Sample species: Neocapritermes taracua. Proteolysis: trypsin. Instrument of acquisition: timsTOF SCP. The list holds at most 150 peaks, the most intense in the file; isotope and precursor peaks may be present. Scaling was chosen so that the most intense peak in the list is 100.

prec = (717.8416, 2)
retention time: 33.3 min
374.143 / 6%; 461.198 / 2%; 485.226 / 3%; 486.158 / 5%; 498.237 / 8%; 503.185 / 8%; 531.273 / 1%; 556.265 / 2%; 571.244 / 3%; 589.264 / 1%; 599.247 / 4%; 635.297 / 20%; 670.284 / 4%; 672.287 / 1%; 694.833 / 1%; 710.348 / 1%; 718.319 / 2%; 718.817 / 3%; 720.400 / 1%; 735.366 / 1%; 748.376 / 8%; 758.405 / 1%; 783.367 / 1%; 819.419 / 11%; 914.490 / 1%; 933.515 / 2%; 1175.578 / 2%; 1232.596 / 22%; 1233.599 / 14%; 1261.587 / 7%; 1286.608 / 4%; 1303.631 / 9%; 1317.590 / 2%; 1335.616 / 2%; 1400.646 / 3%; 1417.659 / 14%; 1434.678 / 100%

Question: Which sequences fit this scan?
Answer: MAGNELAIHWHGV
Posterior probability: 0.99
Not ruled out: none found

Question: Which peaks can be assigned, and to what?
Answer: 498.237 -> y4, 635.297 -> y5 +H, 748.376 -> y6 +I, 819.419 -> y7 +A, 531.273 -> y9^2+ +EL, 1175.578 -> y10 +N, 1232.596 -> y11 +G, 1303.631 -> y12 +A, 374.143 -> b4, 503.185 -> b5 +E, 1317.590 -> b12, 1286.608 -> y12-NH3, 486.158 -> b5-NH3, 1434.678 -> p, 461.198 -> internal-HWH, 1233.599 -> y11 isotope